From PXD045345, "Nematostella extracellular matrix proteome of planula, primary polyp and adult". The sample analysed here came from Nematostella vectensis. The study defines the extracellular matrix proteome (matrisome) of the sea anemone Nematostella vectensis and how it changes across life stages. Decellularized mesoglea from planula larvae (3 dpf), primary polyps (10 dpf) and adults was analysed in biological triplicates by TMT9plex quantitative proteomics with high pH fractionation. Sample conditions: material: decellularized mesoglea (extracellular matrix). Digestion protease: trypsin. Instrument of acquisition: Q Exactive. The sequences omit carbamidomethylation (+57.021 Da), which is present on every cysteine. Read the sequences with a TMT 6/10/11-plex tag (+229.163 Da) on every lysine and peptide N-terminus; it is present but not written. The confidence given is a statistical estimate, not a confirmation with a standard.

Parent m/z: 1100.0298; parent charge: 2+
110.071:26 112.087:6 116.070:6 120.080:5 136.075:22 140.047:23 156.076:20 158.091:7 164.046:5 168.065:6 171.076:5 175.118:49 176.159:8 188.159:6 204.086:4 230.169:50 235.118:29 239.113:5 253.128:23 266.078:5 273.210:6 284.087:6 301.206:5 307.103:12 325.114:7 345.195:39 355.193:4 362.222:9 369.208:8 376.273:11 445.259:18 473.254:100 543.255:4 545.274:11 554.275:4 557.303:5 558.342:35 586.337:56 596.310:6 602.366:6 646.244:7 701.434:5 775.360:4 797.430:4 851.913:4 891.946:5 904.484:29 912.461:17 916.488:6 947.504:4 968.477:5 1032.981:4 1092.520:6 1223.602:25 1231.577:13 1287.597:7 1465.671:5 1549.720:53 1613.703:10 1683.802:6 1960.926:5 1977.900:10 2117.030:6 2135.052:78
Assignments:
m/z 112.087: imm R-NH3
m/z 120.080: imm F
m/z 136.075: imm Y
m/z 158.091: y1-NH3
m/z 175.118: y1
m/z 230.169: intact tag
m/z 345.195: b1
m/z 445.259: a2
m/z 473.254: b2
m/z 557.303: y5-CH4SO
m/z 558.342: a3
m/z 586.337: b3
m/z 646.244: int(PNDGFD)
m/z 797.430: b5
m/z 904.484: y8-CH4SO
m/z 912.461: b6
m/z 968.477: y8
m/z 1223.602: y11-CH4SO
m/z 1231.577: b9
m/z 1287.597: y11
m/z 1465.671: b11
m/z 1549.720: y14-CH4SO
m/z 1960.926: b16-CH4SO
Proposed peptide: DQIPNDGFDYAIALM[Oxidation]DR
Assignment confidence: near certain, 99%
Close rivals: none
Mods: oxidation on M15
Calculated monoisotopic mass: 2198.0517 Da
Intensity explained: 57%
Backbone bonds with an ion: 8 of 16
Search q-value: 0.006
From protein: Crk-like protein (NEMVEDRAFT_v1g233027, A7SCW1)
Organism: Nematostella vectensis
Neutral mass: 2198.045 Da
Order not shown by the fragments: P4-N5, G7-D9, Y10-A11, I12-D16